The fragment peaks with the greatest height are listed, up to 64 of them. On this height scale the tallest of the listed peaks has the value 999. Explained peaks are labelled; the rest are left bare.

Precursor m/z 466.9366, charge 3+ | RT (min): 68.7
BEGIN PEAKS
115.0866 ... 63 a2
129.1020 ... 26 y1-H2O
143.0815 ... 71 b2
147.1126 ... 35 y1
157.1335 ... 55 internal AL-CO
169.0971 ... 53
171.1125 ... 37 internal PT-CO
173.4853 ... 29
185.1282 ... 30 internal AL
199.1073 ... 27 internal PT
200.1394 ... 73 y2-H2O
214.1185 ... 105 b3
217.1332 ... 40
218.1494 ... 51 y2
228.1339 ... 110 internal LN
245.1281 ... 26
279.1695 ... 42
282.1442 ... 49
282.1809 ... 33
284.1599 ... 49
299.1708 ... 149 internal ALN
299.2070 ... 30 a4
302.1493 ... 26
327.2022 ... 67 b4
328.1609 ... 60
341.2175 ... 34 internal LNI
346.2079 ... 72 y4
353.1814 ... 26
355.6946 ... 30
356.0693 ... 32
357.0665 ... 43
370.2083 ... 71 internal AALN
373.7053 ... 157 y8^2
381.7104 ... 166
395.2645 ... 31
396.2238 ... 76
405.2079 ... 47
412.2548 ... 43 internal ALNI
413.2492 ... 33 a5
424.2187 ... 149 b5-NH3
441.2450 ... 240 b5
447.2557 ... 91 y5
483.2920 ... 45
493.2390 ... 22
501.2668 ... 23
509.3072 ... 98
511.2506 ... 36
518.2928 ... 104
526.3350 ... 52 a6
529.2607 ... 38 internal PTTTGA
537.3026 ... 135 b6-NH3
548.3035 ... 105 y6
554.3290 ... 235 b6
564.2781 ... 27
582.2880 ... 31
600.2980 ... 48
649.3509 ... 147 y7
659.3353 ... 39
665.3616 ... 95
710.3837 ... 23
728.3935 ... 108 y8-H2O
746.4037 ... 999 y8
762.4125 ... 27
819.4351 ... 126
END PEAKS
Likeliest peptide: AAALNIVPTTTGAAK, probability 0.99
Modified residues: none
Error: +0.1 ppm
Share of listed intensity explained: 69%
Backbone bonds with an ion: 12 of 14
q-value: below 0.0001
Order taken from the database: G12-A13

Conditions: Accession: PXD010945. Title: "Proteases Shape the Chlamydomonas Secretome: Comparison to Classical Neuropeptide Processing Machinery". Taxon: Chlamydomonas reinhardtii. Conditions of this sample: material: soluble secretome of mating gametes; extract: SDS-PAGE gel slice, tryptic digest. The enzyme used for digestion was trypsin. Note that the instrument was Orbitrap Fusion.